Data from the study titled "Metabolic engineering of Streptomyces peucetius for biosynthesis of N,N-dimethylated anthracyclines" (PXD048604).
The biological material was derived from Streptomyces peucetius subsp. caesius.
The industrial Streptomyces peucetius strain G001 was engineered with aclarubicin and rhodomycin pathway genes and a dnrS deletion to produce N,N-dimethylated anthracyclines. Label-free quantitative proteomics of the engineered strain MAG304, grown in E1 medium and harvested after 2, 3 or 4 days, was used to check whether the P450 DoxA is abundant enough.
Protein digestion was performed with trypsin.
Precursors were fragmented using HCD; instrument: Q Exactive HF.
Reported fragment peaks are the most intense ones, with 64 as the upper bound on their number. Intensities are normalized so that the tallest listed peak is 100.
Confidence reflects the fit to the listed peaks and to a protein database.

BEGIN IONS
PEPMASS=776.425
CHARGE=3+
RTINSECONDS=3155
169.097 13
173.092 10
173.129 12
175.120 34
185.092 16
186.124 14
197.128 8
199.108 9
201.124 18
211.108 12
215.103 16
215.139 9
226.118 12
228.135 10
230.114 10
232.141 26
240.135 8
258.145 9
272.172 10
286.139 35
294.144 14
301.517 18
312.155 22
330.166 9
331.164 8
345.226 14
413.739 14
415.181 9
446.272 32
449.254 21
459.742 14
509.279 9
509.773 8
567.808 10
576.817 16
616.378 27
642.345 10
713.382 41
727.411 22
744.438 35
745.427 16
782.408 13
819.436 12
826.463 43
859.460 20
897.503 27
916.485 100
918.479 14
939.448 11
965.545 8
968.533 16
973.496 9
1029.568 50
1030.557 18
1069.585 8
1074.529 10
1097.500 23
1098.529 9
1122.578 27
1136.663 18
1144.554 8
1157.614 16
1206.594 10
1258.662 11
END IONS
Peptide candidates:
* [Carbamidomethyl]-KIDEVAIAATTQIGDQGLTLGR - 0.65
* K[Carbamidomethyl]IDEVAIAATTQIGDQGLTLGR - 0.25
Protein match: Acetyl-CoA C-acyltransferase (OGH68_29140, A0ABY6IDP4)
Precursor neutral mass: 2326.253 Da
Interpreted peaks (top candidate): int(AT) (173.092) | y1 (175.120) | b1 (186.124) | int(LT-H2O) (197.128) | b3-NH3++ (199.108) | int(LT) (215.139) | int(TQ) (230.114) | y2 (232.141) | int(IGD) (286.139) | int(TTQ) (331.164) | y3 (345.226) | b7++ (413.739) | int(DEVA) (415.181) | y4 (446.272) | b8++ (449.254) | b11-H2O++ (576.817) | y6 (616.378) | b5 (642.345) | b6 (713.382) | y7-NH3 (727.411) | y7 (744.438) | b7 (826.463) | y8 (859.460) | b8 (897.503) | y9 (916.485) | b9 (968.533) | y10 (1029.568) | b10 (1069.585) | y11 (1157.614) | y12 (1258.662)